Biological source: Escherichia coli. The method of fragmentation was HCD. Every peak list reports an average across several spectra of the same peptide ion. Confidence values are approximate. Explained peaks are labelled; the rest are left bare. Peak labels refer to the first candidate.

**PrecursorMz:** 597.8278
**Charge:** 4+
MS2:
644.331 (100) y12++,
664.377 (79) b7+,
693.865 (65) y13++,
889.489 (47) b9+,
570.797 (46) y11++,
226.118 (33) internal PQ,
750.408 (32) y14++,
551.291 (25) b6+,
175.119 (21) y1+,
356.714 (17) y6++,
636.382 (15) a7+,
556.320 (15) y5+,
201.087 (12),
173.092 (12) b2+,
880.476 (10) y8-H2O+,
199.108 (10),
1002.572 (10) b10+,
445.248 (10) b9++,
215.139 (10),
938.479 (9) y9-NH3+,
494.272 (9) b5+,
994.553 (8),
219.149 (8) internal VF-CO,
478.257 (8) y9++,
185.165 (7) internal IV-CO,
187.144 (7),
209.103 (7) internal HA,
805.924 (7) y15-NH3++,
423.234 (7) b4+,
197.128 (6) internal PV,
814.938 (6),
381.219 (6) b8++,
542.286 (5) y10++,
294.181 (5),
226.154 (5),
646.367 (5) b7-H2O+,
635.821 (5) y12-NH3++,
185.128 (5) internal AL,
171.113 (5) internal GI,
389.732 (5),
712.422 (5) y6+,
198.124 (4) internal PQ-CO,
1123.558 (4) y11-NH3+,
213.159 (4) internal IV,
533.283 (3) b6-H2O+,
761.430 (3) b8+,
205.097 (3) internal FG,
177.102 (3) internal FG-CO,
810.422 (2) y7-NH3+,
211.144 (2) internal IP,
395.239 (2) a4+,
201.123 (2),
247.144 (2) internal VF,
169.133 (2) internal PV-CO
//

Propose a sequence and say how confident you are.
TALHAGIPQIVFGQGADRPVNAR (0.99)

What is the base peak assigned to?
m/z 644.331 corresponds to y12++, i.e. the last 12 residues (FGQGADRPVNAR), charge 2+.

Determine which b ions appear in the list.
b2, b4, b5, b6, b7, b8, b9 and b10.